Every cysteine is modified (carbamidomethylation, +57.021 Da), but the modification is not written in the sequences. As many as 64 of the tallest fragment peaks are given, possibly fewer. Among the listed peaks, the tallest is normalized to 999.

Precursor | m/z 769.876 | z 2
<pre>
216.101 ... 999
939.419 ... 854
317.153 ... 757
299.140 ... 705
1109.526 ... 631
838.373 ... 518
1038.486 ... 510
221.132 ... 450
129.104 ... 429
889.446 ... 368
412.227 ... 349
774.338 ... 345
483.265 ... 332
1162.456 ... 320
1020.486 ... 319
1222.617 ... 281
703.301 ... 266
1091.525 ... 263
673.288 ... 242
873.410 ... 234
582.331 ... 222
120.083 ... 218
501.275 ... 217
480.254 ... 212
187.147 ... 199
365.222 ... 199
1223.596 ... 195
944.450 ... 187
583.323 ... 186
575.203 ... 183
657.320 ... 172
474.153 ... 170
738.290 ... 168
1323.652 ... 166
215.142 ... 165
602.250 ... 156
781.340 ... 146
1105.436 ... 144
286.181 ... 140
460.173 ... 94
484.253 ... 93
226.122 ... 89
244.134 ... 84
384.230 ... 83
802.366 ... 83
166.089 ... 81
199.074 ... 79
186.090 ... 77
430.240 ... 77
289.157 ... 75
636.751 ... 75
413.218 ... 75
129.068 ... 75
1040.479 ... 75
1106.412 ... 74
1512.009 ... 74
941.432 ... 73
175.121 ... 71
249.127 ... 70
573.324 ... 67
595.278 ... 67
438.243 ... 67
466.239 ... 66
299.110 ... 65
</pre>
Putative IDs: {"TNTLAVTGGEDDKAF": "secure, 99%"}
Mods: none; Calculated mass: 1537.7260 Da; Intensity explained: 63%; Bond coverage: 11 of 14; Protein match: Angio-associated migratory cell protein (AAMP, Q13685); Position in protein: 103-117; Protein's organism: Homo sapiens; Precursor neutral mass: 1537.737 Da
Assignments:
| m/z | ion |
|---|---|
| 120.08 | F immonium |
| 166.09 | y1 |
| 187.15 | internal-TL-CO |
| 199.07 | b2-NH3 |
| 215.14 | internal-TL |
| 216.10 | b2 |
| 244.13 | internal-DK |
| 286.18 | internal-TLA |
| 289.16 | a3 |
| 299.14 | b3-H2O |
| 317.15 | b3 |
| 365.22 | y3 |
| 412.23 | b4-H2O |
| 430.24 | b4 |
| 480.25 | y4 |
| 483.27 | b5-H2O |
| 484.25 | b5-NH3 |
| 501.28 | b5 |
| 582.33 | b6-H2O |
| 583.32 | b6-NH3 |
| 595.28 | y5 |
| 781.34 | y7 |
| 838.37 | y8 |
| 939.42 | y9 |
| 1020.49 | y10-H2O |
| 1038.49 | y10 |
| 1091.53 | y11-H2O |
| 1109.53 | y11 |
| 1222.62 | y12 |
| 1323.65 | y13 |

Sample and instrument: The sample material stems from Homo sapiens. Fragmentation | HCD.